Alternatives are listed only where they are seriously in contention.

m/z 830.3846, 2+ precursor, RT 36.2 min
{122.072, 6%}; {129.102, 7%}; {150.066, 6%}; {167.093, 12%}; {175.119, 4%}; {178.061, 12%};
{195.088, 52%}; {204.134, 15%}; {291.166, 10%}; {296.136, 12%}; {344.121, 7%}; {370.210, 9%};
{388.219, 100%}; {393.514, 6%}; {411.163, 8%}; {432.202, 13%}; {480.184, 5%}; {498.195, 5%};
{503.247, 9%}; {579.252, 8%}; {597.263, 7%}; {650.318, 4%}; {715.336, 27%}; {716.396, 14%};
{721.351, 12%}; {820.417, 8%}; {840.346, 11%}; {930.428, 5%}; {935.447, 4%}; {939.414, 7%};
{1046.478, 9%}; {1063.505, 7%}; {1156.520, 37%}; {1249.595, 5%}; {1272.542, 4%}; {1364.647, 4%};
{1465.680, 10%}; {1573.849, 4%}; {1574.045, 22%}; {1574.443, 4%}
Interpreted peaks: 129.102: y1-H2O | 167.093: a2 | 195.088: b2 | 204.134: y2 | 291.166: y3 | 296.136: b3 | 370.210: y4-H2O | 388.219: y4 | 411.163: b4 | 480.184: b5-H2O | 498.195: b5 | 503.247: y5 | 579.252: b6-H2O | 597.263: b6 | 650.318: y6 | 721.351: y7 | 820.417: y8 | 840.346: b8 | 935.447: y9 | 939.414: b9 | 1046.478: y10-NH3 | 1063.505: y10 | 1249.595: y12 | 1272.542: b12 | 1364.647: y13 | 1465.680: y14
Assignment: GHTDSVQDVAFDPSGK, probability 99%
Modified residues: none
Chemical formula: C70H106N20O27
Theoretical neutral mass: 1658.7536 Da
Precursor mass error: +0.6 ppm
Matched intensity: 67%
Bond coverage: 13 of 15
Precursor neutral mass: 1658.755 Da

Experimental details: Source species: Schistosoma mansoni. Recorded for this sample: material: esophageal fragment; time: adult, 45 days after mouse infection. The sample was digested using trypsin.